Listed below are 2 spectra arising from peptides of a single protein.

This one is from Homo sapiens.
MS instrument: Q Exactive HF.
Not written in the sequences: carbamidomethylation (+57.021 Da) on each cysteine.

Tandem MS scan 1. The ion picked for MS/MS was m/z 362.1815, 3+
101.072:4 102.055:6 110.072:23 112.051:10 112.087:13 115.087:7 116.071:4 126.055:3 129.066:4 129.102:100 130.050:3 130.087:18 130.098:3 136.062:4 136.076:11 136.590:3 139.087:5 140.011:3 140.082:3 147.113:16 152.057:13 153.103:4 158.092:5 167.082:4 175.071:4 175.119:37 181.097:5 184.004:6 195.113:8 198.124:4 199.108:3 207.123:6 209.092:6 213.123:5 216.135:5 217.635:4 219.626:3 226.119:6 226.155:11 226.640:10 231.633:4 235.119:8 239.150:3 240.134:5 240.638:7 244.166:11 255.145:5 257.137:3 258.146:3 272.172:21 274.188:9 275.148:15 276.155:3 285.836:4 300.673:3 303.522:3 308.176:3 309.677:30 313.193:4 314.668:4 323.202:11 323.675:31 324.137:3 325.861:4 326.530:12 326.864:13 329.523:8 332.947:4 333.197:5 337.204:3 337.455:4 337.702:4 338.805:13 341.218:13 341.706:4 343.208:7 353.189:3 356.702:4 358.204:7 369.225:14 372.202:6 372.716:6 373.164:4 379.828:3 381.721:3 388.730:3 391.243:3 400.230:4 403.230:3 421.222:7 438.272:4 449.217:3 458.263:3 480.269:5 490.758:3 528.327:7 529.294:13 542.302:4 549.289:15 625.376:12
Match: RVSHS[Phospho]PPPK
Estimated confidence: almost certain
Also possible: none
Fragment matches:
147.113,y1+
244.166,y2+
341.218,y3+
438.272,y4+
343.208,b3+
480.269,b4+
240.638,b4++
324.137,b5++
129.102,y1-H2O+
130.087,y1-NH3+
226.155,y2-H2O+
239.150,b2-NH3+
231.633,b4-H2O++
549.289,b5-H3PO4+
275.148,b5-H3PO4++
323.675,b6-H3PO4++
372.202,b7-H3PO4++
329.523,prec-H3PO4+++
110.072,imm. H
112.087,imm. R-NH3

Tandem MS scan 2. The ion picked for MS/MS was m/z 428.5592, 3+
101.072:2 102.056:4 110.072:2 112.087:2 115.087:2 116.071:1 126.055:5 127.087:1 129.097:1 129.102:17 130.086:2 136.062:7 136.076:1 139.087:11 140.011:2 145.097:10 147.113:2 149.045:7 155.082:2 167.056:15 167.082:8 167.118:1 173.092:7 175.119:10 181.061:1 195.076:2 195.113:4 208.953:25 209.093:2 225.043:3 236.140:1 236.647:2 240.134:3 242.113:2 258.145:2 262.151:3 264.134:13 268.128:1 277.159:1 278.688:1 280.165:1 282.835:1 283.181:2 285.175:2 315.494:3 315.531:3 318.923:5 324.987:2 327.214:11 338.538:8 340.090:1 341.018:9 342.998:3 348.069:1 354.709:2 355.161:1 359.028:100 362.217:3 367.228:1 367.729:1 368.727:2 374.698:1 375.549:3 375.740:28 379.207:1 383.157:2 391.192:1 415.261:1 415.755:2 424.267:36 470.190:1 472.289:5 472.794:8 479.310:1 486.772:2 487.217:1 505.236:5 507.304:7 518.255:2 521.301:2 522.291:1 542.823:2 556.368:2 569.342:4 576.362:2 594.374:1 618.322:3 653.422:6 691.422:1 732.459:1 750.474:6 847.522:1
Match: TAS[Phospho]PPPPPKRR
Estimated confidence: almost certain
Also possible: none
Fragment matches:
175.119,y1+
556.368,y4+
278.688,y4++
653.422,y5+
327.214,y5++
750.474,y6+
375.740,y6++
847.522,y7+
424.267,y7++
472.794,y8++
315.531,y8+++
173.092,b2+
340.090,b3+
367.228,y6-NH3++
415.755,y7-NH3++
507.304,y9-H3PO4++
542.823,y10-H3PO4++
155.082,b2-H2O+
242.113,b3-H3PO4+
145.097,a2+
479.310,int. PPKR
576.362,int. PPPKR
112.087,imm. R-NH3

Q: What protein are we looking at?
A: Serine/arginine repetitive matrix protein 1 (SRRM1, Q8IYB3).

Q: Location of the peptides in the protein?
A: TASPPPPPKRR (614-624), RVSHSPPPK (634-642).

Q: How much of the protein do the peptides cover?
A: Out of 904 residues, 20; that is 2%.